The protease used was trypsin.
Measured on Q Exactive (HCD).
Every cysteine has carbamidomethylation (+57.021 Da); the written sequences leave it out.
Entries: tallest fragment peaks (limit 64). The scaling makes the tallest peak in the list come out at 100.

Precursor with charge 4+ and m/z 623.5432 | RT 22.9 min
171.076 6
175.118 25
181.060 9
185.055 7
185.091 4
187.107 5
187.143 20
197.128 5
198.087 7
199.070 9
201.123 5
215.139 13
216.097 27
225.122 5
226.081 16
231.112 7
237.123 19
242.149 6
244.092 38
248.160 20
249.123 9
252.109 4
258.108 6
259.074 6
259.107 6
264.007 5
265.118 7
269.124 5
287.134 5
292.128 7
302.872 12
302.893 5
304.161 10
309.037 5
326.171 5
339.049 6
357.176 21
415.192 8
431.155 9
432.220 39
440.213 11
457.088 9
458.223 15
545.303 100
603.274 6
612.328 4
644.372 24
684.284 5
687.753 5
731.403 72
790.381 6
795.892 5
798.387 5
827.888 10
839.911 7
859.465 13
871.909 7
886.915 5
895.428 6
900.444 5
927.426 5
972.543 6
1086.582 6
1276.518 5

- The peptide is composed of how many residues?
  Peptide length = 20 residues.

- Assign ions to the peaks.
  175.118 is y1 +R, 304.161 is y2 +E, 432.220 is y3 +Q, 545.303 is y4 +L, 644.372 is y5 +V, 731.403 is y6 +S, 859.465 is y7 +Q, 972.543 is y8 +L, 1086.582 is y9 +N, 612.328 is y10++ +H, 798.387 is y13++ +EQD, 871.909 is y14++ +M(+15.99), 244.092 is b2 +NE, 357.176 is b3 +L, 458.223 is b4 +T, 287.134 is y2-NH3, 415.192 is y3-NH3, 839.911 is y14-CH4SO++, 927.426 is y15-NH3++, 226.081 is b2-H2O, 440.213 is b4-H2O, 603.274 is b5-H2O, 216.097 is a2, 187.107 is SV internal, 187.143 is LT-CO internal, 197.128 is LT-H2O internal, 215.139 is LT internal, 237.123 is TY-CO internal, 242.149 is LQ internal, 252.109 is HN internal, 258.108 is EQ internal, 265.118 is TY internal, 292.128 is YQ internal

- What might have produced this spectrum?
  NELTYQM(+15.99)EQDHNLQSVLQER
Match probability: 99%

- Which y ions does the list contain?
  y1, y2, y3, y4, y5, y6, y7, y8, y9, y10, y13 and y14.

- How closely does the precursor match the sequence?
  Expected m/z 623.5434; deviation -0.3 ppm.

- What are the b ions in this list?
  b2, b3 and b4.

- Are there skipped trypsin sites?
  It has none.